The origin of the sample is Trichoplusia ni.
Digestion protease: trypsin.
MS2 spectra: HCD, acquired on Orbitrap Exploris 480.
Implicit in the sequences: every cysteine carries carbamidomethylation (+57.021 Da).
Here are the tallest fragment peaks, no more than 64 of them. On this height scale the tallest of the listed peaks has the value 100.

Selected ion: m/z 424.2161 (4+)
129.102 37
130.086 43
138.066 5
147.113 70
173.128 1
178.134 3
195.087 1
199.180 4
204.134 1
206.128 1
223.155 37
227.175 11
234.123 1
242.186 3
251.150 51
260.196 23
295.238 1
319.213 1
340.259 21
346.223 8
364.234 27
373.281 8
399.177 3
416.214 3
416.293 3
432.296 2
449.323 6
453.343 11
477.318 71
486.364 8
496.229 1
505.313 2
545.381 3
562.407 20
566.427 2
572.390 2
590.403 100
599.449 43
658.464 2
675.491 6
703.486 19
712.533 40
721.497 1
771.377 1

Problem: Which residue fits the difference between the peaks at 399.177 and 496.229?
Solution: The spacing comes out at 97.052. That corresponds to proline (P), residue mass 97.053.

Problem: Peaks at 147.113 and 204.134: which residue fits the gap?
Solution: Here the gap is 57.021, a match for glycine (G) with its residue mass of 57.021.

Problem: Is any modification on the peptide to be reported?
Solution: The answer is no.

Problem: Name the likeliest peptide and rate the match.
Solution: GHFGPINSLAFHPDGK
Posterior probability: 99%

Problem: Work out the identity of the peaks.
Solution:
ion	m/z
y(1)-18	129.102
y(1)-17	130.086
y(1)	147.113
b(2)	195.087
y(2)	204.134
b(4)	399.177
y(4)	416.214
b(5)	496.229
y(7)	771.377

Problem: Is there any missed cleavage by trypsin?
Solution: None present.